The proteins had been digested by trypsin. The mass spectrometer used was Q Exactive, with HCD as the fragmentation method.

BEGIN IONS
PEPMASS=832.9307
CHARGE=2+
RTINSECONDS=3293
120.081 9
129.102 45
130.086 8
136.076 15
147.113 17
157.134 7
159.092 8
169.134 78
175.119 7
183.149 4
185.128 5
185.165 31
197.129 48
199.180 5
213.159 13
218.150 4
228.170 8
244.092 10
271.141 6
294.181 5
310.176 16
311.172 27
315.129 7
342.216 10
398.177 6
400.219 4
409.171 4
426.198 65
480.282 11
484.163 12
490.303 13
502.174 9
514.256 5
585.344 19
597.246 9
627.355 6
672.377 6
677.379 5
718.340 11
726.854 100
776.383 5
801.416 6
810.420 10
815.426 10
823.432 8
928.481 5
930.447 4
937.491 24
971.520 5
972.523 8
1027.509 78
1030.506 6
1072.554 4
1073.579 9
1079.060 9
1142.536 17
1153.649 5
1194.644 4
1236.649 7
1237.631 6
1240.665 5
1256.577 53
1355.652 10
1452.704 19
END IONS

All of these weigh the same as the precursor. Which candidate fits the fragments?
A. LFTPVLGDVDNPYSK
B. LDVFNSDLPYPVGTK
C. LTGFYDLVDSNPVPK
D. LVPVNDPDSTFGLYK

Answer D: LVPVNDPDSTFGLYK. Matching b and y ions: 2 for A, 2 for B, 2 for C and 15 for D.

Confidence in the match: very high, 99%
Marked peaks:
- 120.08: immonium F
- 129.10: y1-H2O
- 130.09: y1-NH3
- 136.08: immonium Y
- 147.11: y1
- 169.13: VP-CO internal
- 185.17: a2
- 197.13: VP internal
- 213.16: b2
- 310.18: y2
- 311.17: PVN internal
- 426.20: PVND internal
- 480.28: y4
- 514.26: y9²⁺
- 627.36: y5
- 718.34: y13-NH3²⁺
- 726.85: y13²⁺
- 776.38: y14²⁺
- 815.43: y7
- 930.45: y8
- 1027.51: y9
- 1142.54: y10
- 1256.58: y11
- 1355.65: y12
- 1452.70: y13